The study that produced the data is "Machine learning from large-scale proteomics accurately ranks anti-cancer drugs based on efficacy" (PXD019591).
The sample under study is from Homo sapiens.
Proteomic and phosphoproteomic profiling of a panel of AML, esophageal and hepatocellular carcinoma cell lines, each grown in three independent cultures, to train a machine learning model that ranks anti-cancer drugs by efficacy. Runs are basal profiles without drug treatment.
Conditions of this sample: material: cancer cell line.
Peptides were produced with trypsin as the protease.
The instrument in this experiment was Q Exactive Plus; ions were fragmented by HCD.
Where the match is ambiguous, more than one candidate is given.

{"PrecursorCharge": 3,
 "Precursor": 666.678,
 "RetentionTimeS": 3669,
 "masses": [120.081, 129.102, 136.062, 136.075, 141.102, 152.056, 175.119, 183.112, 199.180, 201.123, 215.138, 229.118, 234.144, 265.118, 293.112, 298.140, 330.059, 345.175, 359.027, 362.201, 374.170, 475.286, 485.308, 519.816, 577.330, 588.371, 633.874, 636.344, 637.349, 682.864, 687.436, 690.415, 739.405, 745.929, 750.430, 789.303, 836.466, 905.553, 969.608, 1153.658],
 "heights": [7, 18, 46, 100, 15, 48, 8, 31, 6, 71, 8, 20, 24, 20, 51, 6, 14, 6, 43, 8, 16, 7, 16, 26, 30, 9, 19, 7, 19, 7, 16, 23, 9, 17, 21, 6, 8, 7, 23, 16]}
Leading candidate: EVYELLDS[Phospho]PGKVLLQSK
Match confidence: 99%
Mods: phosphorylation on S8 | Elemental formula: C87H145N20O31P | Calculated mass: 1997.0122 Da | Cleavages seen: 9 of 16 | From protein: Bifunctional phosphoribosylaminoimidazole carboxylase/phosphoribosylaminoimidazole succinocarboxamide synthetase (PAICS, P22234) | Neutral mass: 1997.012 Da | Order taken from the database: E1-V2, Y3-E4, L6-S8, P9-K11, S16-K17
Ions assigned: 129.102 [y1-18] | 136.075 [immonium Y] | 201.123 [a2] | 229.118 [b2] | 234.144 [y2] | 265.118 [int. YE-28] | 293.112 [int. YE] | 345.175 [y3-17] | 362.201 [y3] | 374.170 [b3-18] | 475.286 [y4] | 485.308 [y9^2] | 519.816 [y10-98^2] | 577.330 [y11-98^2] | 588.371 [y5] | 633.874 [y12-98^2] | 682.864 [y12^2] | 687.436 [y6] | 690.415 [y13-98^2] | 739.405 [y13^2] | 836.466 [y15-98^2] | 969.608 [y9] | 1153.658 [y11-98]